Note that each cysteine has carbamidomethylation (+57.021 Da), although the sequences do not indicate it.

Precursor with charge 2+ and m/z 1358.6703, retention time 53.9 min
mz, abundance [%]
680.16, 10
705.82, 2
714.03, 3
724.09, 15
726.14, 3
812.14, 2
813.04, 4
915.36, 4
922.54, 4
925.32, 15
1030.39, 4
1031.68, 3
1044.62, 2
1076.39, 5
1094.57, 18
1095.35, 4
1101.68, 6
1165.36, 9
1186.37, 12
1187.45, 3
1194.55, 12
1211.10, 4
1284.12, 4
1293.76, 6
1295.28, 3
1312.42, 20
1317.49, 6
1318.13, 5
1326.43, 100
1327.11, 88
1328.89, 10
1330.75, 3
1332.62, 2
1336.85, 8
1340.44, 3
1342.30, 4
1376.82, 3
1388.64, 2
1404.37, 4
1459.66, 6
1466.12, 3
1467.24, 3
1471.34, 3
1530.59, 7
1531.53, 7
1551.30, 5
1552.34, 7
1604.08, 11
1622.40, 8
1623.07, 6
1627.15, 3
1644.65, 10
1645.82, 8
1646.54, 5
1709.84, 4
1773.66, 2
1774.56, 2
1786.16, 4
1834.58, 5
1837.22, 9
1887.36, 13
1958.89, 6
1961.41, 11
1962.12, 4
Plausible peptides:
1. SLEGNEEALKDAFFAPLEFGTAGM[+15.9949]R 90%
Calculated monoisotopic mass: 2715.2850 Da; Precursor error: +15.1 ppm; Share of listed intensity explained: 24%; Measured neutral mass: 2715.326 Da
Assigned peaks: 1094.57 = y10, 1165.36 = y11, 1312.42 = y12, 1459.66 = y13, 1530.59 = y14, 1773.66 = y16, 1194.55 = y22^2, 1186.37 = b11, 1404.37 = b13, 1622.40 = b15, 1076.39 = y10-H2O, 812.14 = b8-H2O, 925.32 = b9-H2O, 915.36 = a9, 1187.45 = b11 M+1, 1531.53 = y14 M+1, 1774.56 = y16 M+1

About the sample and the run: The sample material stems from Trichococcus patagoniensis. Conditions of this sample: strain: DSM 18806T; material: cells; treatment: growth at 0 °C; extract: French press lysate, in-gel tryptic digest; fraction: gel slice b. The proteins underwent trypsin digestion. Precursors were fragmented using CID; instrument: LTQ Orbitrap. Fragment m/z values are accurate only to about 0.5.